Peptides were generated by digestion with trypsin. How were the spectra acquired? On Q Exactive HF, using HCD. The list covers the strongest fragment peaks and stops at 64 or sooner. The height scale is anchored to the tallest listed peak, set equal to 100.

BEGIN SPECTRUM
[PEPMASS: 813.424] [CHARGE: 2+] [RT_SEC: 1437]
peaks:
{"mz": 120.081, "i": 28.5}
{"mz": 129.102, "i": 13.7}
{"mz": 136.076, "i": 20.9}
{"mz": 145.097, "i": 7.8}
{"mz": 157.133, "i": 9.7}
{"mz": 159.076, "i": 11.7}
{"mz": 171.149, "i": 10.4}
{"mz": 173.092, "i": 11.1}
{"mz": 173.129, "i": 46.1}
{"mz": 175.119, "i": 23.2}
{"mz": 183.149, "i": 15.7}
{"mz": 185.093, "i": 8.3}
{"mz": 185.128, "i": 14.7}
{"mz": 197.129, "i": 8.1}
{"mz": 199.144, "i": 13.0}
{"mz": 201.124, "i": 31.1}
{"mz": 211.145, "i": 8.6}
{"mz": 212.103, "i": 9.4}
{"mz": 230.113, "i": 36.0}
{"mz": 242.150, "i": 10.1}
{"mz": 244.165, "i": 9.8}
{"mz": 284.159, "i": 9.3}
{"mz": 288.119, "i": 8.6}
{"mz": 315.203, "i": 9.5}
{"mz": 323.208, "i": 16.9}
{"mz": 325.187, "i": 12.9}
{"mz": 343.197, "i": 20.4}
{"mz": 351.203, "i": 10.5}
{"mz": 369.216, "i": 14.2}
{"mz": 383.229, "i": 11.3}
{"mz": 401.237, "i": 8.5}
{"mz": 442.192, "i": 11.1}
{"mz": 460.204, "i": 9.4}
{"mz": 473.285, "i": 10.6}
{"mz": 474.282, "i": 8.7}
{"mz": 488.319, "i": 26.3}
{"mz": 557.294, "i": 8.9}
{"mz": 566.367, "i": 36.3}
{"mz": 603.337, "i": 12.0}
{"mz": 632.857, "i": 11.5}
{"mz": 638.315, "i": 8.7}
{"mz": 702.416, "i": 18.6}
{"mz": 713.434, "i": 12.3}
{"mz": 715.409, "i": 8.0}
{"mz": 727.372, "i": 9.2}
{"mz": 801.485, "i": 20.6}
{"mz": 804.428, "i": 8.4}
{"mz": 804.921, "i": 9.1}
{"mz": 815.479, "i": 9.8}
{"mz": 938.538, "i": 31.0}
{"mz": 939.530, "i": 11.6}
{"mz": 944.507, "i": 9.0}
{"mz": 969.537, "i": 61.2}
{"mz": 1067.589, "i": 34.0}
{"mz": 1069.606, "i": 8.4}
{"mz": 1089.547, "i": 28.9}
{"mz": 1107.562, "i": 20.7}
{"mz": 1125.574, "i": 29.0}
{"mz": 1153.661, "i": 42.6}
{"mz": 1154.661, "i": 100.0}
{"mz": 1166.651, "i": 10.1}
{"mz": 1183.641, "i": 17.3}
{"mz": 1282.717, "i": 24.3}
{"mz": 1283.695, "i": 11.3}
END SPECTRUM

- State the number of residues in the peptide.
  The peptide has 15 residues.

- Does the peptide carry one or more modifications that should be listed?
  No, none to report.

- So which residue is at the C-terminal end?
  It is arginine (R).

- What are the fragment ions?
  [(1067.589, "y9"), (938.538, "y8"), (488.319, "y4"), (175.119, "y1"), (801.485, "y7"), (702.416, "y6"), (603.337, "y5"), (173.092, "b2"), (442.192, "b5-H2O"), (1166.651, "y10"), (460.204, "b5"), (804.921, "precursor-NH3(2+)"), (288.119, "int(ATD)"), (804.428, "precursor-H2O(2+)"), (145.097, "a2")]

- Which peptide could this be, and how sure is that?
  TATDAVEHVVDTIVR (prob. 0.98)